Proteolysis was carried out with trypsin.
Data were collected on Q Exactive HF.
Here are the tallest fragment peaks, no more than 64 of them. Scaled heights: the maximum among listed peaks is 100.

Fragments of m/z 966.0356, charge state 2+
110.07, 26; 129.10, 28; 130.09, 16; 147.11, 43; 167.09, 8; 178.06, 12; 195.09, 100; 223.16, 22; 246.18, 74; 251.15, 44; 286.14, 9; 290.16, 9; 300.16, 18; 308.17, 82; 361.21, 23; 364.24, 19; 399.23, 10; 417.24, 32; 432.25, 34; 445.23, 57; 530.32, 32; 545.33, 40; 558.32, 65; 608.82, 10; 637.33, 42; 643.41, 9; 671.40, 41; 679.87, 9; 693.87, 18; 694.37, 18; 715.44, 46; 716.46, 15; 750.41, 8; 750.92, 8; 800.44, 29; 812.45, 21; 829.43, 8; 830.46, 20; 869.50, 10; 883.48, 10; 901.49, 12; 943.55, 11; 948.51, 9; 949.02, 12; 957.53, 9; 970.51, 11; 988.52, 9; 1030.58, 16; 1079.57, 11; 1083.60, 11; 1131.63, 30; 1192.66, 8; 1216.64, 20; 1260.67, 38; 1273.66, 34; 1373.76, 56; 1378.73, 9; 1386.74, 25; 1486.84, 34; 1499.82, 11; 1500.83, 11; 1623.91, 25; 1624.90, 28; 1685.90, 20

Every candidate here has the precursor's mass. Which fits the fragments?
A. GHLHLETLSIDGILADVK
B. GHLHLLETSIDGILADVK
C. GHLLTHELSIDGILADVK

B, which is GHLHLLETSIDGILADVK. How many b and y ions does each candidate match? 28 for A, 32 for B and 24 for C.

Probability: 0.99
Interpreted peaks:
m/z 147.11: y1
m/z 246.18: y2
m/z 361.21: y3
m/z 432.25: y4
m/z 545.33: y5
m/z 715.44: y7
m/z 830.46: y8
m/z 943.55: y9
m/z 1030.58: y10
m/z 1131.63: y11
m/z 1260.67: y12
m/z 1373.76: y13
m/z 1486.84: y14
m/z 1623.91: y15
m/z 812.45: y15²⁺
m/z 195.09: b2
m/z 308.17: b3
m/z 445.23: b4
m/z 558.32: b5
m/z 671.40: b6
m/z 800.44: b7
m/z 901.49: b8
m/z 988.52: b9
m/z 1216.64: b11
m/z 608.82: b11²⁺
m/z 1273.66: b12
m/z 637.33: b12²⁺
m/z 1386.74: b13
m/z 693.87: b13²⁺
m/z 1499.82: b14
m/z 750.41: b14²⁺
m/z 1685.90: b16
m/z 129.10: y1-H2O
m/z 130.09: y1-NH3
m/z 290.16: b3-H2O
m/z 883.48: b8-H2O
m/z 970.51: b9-H2O
m/z 1083.60: b10-H2O
m/z 167.09: a2
m/z 417.24: a4
m/z 530.32: a5
m/z 643.41: a6
m/z 957.53: precursor-NH3²⁺
m/z 223.16: internal HL-CO
m/z 251.15: internal HL
m/z 286.14: internal IDG
m/z 300.16: internal LAD
m/z 364.24: internal LHL
m/z 399.23: internal IDGI
m/z 110.07: immonium H
m/z 694.37: b13²⁺ M+1
m/z 750.92: b14²⁺ M+1
m/z 1500.83: b14 M+1
m/z 1624.90: y15 M+1